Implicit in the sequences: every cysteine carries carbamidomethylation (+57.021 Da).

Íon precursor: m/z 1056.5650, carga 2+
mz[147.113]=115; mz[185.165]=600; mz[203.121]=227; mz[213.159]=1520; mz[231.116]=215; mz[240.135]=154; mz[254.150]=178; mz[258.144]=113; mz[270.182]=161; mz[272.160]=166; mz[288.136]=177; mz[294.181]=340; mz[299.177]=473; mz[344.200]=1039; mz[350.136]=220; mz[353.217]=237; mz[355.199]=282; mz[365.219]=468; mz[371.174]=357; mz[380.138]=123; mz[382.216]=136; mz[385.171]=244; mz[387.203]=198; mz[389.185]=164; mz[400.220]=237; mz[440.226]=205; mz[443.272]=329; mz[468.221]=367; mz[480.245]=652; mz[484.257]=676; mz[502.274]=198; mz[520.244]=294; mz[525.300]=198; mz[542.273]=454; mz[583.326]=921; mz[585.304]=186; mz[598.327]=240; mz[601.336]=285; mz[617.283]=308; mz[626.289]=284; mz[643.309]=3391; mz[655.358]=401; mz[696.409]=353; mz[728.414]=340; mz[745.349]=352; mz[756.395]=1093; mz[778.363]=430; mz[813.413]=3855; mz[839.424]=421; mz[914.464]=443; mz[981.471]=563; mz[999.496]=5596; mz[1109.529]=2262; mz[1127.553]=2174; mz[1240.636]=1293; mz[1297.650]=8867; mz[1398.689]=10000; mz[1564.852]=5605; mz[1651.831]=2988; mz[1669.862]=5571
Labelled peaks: 147.113 is y_1 +K, 294.181 is y_2 +F, 365.219 is y_3 +A, 480.245 is y_4 +D, 643.309 is y_5 +Y, 756.395 is y_6 +I, 813.413 is y_7 +G, 999.496 is y_8 +W, 1127.553 is y_9 +Q, 1240.636 is y_10 +L, 1297.650 is y_11 +G, 1669.862 is y_15, 213.159 is b_2 +IV, 344.200 is b_3 +M, 443.272 is b_4 +V, 601.336 is b_6 +GT, 626.289 is y_5-NH3, 1651.831 is y_15-H2O, 583.326 is b_6-H2O, 696.409 is b_7-H2O, 185.165 is a_2, 203.121 is int VM-CO, 231.116 is int VM, 240.135 is int VGT-H2O, 254.150 is int GTL-H2O, 258.144 is int VGT, 272.160 is int GTL, 288.136 is int MVG, 350.136 is int YDA, 389.185 is int MVGT, 400.220 is int TGLQ
Rank 1: IVMVGTLTGLQWGIYDAFK
Confidence in the match: very strong
Calculated monoisotopic mass: 2111.1125 Da
Mass error: +1.4 ppm
Bond coverage: 15 of 18
Source protein: Mitochondrial phosphate carrier protein (PPAR00522_LOCUS16904, A0A7S0V9K2)
Position in protein: 306-324
Neutral mass: 2111.115 Da

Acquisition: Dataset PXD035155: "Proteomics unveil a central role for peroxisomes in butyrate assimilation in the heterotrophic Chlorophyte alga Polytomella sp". Source species: Polytomella sp. SAG 198.80. Sample details: strain: SAG 198.80; material: cells; medium: HBP medium with butyrate (1 gC/L); time: exponential growth phase. The peptides come from proteins digested with trypsin. Source instrument: Q Exactive HF.